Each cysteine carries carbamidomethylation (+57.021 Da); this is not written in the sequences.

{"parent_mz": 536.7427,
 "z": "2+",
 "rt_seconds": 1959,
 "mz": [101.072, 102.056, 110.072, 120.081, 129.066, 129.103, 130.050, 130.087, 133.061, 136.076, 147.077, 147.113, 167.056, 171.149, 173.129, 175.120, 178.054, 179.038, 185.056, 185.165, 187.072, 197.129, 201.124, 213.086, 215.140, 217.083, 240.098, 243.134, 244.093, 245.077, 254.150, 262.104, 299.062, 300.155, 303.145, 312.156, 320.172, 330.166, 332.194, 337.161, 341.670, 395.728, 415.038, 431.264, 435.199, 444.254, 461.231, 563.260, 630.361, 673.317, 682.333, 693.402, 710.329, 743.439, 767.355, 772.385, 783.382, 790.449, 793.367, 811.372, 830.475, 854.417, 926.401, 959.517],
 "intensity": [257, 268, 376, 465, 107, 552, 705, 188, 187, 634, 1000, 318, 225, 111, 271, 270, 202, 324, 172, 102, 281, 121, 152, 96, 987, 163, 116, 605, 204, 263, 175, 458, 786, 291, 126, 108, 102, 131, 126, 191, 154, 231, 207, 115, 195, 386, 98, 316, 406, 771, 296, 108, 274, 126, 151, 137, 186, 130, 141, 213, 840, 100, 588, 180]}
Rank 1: YRDQFTDQ (99%)
Error: +8.1 ppm
Explained intensity: 35%
Bonds covered: 6 of 7
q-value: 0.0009
Source protein: Unconventional myosin-Ib (MYO1B, O43795)
Protein positions: 926-933
Order not shown by the fragments: Y1-R2
Identified fragments: 101.07 (immonium Q), 120.08 (immonium F), 129.07 (y1-H2O), 130.05 (y1-NH3), 136.08 (immonium Y), 147.08 (y1), 244.09 (y2-H2O), 245.08 (y2-NH3), 262.10 (y2), 303.15 (b2-NH3), 320.17 (b2), 435.20 (b3), 563.26 (b4), 682.33 (a5), 710.33 (b5), 783.38 (a6), 793.37 (b6-H2O), 811.37 (b6), 926.40 (b7)

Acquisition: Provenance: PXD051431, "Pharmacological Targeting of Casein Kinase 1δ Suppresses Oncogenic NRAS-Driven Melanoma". In terms of species, the sample is from Homo sapiens. The sample was digested using trypsin. Setup: Q Exactive, HCD.